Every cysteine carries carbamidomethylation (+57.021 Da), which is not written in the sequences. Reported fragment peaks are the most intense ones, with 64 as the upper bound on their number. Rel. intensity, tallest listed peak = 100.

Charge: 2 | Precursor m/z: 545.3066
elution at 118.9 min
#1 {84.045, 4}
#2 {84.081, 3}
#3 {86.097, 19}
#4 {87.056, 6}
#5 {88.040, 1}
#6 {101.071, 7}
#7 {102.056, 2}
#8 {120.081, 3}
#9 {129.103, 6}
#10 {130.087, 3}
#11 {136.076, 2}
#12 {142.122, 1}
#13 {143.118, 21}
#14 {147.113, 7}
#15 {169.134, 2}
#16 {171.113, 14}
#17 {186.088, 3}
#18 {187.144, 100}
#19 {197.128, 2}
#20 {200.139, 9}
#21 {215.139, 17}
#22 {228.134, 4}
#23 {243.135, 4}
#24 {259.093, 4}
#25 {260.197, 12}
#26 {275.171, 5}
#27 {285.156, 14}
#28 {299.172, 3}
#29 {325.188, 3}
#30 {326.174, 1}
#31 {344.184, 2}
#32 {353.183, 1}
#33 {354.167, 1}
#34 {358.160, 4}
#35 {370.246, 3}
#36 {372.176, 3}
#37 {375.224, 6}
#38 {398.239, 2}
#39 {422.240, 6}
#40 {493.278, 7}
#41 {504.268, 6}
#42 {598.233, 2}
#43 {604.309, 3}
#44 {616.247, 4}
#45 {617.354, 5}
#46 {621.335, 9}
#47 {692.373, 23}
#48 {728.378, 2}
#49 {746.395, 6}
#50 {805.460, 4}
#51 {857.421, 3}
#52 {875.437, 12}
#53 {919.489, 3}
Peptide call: VANLAQAFGAK
Match probability: 99%
PTMs: none | Calculated monoisotopic mass: 1088.5978 Da | Matched intensity: 45% | Observed mass: 1088.599 Da
Labelled peaks: 84.045 is imm. Q-NH3, 84.081 is imm. K-NH3, 86.097 is imm. L/I, 87.056 is imm. N, 101.071 is imm. Q, 120.081 is imm. F, 129.103 is y1-H2O, 130.087 is y1-NH3, 143.118 is a2, 147.113 is y1, 171.113 is b2, 200.139 is y2-H2O, 275.171 is y3, 285.156 is b3, 299.172 is int. ANL, 370.246 is a4, 398.239 is b4, 422.240 is y4, 493.278 is y5, 604.309 is y6-NH3, 621.335 is y6, 692.373 is y7, 805.460 is y8
Looks chimeric with: TLEEIEDLK (2+), giving 215.139 is b2, 260.197 is y2, 344.184 is b3, 375.224 is y3, 504.268 is y4, 617.354 is y5, 746.395 is y6, 875.437 is y7

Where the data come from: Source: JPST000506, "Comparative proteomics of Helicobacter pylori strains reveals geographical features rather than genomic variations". Recorded for this sample: organism: Helicobacter pylori. The proteins were cleaved with trypsin.